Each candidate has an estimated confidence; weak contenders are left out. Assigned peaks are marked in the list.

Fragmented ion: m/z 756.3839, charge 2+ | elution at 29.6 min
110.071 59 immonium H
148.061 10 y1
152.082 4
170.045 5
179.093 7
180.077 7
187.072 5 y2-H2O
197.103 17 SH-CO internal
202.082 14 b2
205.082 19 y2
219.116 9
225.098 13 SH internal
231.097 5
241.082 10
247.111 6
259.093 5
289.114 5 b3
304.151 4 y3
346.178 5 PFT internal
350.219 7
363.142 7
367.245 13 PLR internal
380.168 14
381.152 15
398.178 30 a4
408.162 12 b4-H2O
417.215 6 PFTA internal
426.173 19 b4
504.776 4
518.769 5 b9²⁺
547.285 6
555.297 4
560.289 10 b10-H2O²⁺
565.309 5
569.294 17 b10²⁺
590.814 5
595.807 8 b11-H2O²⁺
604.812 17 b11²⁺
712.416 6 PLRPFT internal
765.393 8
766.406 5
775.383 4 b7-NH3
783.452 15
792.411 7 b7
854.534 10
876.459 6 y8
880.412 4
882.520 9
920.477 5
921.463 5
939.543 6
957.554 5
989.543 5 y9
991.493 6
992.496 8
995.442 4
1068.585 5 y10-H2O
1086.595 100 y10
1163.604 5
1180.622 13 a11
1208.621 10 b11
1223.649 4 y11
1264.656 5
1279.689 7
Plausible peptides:
- SNSHPLRPFTAVGE - secure
Intensity explained: 66%
Backbone bonds with an ion: 11 of 13
Residues whose order the peaks leave open: S1-N2, P8-F9

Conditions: Recorded for this sample: run type: standard. The experiment used HCD for fragmentation. The sample consists of synthetic peptides.